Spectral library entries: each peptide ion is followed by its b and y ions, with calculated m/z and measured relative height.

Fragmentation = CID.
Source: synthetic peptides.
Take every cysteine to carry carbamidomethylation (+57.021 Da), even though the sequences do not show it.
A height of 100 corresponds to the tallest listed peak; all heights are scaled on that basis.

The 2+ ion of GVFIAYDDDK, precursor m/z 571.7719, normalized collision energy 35
262.140	4	y2
304.166	38	b3
328.132	3	y5^2
363.651	2	y6^2
377.167	5	y3
417.250	37	b4
420.193	2	y7^2
488.287	70	b5
492.194	21	y4
493.727	88	y8^2
543.261	30	y9^2
651.350	19	b6
655.257	79	y5
726.294	100	y6
766.377	11	b7
839.378	37	y7
881.404	9	b8
986.447	33	y8
996.431	6	b9

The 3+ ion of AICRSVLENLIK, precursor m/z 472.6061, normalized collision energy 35
185.128	7	b2
344.184	9	b6^2
345.159	2	b3
365.229	8	y6^2
400.726	4	b7^2
458.279	2	y8^2
465.247	1	b8^2
487.324	2	y4
501.260	2	b4
536.330	3	y9^2
578.811	3	b10^2
616.366	100	y5
635.353	3	b11^2
672.887	3	y11^2
687.361	5	b6
729.451	17	y6

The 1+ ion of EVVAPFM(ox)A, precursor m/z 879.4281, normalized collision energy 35
384.159	3	y3
481.212	100	y4
552.249	44	y5
643.345	3	b6
651.317	16	y6
790.380	16	b7

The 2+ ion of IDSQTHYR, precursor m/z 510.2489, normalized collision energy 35
175.119	8	y1
229.118	10	b2
288.648	4	y4^2
316.150	2	b3
338.182	22	y2
352.677	2	y5^2
396.193	100	y6^2
423.193	1	b7^2
444.209	3	b4
453.707	40	y7^2
475.241	19	y3
545.257	5	b5
576.289	26	y4
682.315	7	b6
704.347	7	y5
791.379	20	y6
845.379	6	b7
906.406	7	y7

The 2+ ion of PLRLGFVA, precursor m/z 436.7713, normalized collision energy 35
189.123	5	y2
211.144	2	b2
336.192	4	y3
342.713	20	b6^2
367.245	7	b3
392.247	100	b7^2
480.329	3	b4
506.297	1	y5
537.351	4	b5
662.398	7	y6
684.419	34	b6
775.482	3	y7
783.488	9	b7

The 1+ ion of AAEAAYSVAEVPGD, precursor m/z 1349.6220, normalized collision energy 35
577.262	1	b6
664.294	1	b7
763.362	6	b8
773.368	2	y8
834.399	4	b9
963.442	22	b10
1062.510	100	b11
1216.584	2	b13

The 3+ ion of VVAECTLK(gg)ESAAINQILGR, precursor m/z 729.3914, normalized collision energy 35
232.140	23	y2
270.181	3	b3
345.224	21	y3
350.709	2	y6^2
399.224	5	b4
407.251	4	y7^2
442.769	4	y8^2
458.309	22	y4
478.288	2	y9^2
559.254	6	b5
572.787	3	b9^2
586.367	21	y5
616.303	7	b10^2
651.822	12	b11^2
660.302	6	b6
687.340	22	b12^2
700.410	53	y6
707.394	12	y12^2
743.882	7	b13^2
763.936	5	y13^2
773.386	21	b7
800.904	8	b14^2
813.494	31	y7
814.460	16	y14^2
864.933	21	b15^2
884.531	23	y8
894.475	18	y15^2
921.475	36	b16^2
955.568	10	y9
958.997	8	y16^2
978.017	67	b17^2
994.515	100	y17^2
1006.528	4	b18^2
1015.524	5	b8
1042.600	4	y10
1044.049	4	y18^2
1144.567	3	b9
1231.599	1	b10
1302.636	4	b11
1373.673	3	b12
1486.757	3	b13